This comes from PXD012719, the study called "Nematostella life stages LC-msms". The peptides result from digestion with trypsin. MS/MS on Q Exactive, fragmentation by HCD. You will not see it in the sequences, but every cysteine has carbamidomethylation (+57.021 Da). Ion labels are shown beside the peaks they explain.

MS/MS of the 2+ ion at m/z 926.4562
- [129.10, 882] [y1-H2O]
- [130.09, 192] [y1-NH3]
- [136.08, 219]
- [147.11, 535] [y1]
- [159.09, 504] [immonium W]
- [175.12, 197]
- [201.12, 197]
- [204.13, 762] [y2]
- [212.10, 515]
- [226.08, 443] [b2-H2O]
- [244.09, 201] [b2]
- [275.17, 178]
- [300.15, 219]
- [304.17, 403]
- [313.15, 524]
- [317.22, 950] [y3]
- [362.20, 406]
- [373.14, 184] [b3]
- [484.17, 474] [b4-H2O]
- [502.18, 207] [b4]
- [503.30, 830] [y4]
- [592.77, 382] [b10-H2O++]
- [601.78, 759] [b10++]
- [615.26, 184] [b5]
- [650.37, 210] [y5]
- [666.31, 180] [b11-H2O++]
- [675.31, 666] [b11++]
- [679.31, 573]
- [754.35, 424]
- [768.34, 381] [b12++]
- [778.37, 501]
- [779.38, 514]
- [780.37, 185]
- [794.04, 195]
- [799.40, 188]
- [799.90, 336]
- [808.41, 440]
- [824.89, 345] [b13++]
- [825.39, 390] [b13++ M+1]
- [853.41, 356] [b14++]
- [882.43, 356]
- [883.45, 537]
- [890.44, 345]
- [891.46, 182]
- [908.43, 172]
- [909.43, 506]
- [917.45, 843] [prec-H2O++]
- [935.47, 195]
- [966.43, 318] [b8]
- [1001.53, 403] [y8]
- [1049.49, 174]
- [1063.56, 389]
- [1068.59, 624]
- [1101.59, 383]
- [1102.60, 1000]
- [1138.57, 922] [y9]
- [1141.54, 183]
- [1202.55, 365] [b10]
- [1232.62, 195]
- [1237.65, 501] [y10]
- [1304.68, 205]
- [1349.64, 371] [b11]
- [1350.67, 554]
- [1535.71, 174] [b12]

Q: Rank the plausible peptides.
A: ENEELVHDVHFWIGK [near certain, 99%]

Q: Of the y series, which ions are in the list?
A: y1, y2, y3, y4, y5, y8, y9 and y10.

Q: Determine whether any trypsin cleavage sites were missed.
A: No.